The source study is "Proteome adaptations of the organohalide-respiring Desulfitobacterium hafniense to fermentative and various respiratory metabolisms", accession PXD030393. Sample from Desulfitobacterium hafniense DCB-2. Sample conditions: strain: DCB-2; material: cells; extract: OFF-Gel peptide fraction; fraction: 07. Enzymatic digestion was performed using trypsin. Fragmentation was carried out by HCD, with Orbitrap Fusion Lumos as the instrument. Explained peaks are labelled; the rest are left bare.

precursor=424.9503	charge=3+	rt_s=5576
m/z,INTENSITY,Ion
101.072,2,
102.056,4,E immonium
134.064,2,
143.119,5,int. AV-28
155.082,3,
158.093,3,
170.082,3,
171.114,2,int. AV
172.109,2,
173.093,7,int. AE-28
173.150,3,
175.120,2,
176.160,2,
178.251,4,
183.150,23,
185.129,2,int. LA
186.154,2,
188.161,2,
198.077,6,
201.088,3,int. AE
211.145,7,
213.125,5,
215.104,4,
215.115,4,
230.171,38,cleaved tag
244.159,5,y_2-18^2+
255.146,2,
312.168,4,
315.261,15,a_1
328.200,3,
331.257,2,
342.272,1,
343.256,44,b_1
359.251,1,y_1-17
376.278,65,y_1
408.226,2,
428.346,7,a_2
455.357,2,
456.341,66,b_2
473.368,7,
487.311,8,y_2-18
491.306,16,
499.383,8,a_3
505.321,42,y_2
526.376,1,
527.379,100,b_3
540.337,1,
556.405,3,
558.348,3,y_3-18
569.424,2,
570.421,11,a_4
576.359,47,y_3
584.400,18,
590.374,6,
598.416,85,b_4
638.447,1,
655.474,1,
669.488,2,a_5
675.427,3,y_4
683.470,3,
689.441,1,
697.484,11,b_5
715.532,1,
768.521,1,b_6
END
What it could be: {"[+229.1629]-LLAAVAEK[+229.1629]": 0.99}
Molecular formula: C53[13C]8H107N11[15N]2O15
Theoretical neutral mass: 1271.8219 Da
Backbone bonds with an ion: 7 of 7
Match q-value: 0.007
From protein: CRISPR-associated protein, CT1132 family (Dhaf_3938, B8FSG4)
Protein's organism: Desulfitobacterium hafniense
Precursor neutral mass: 1271.829 Da
Stretches of unproven order: none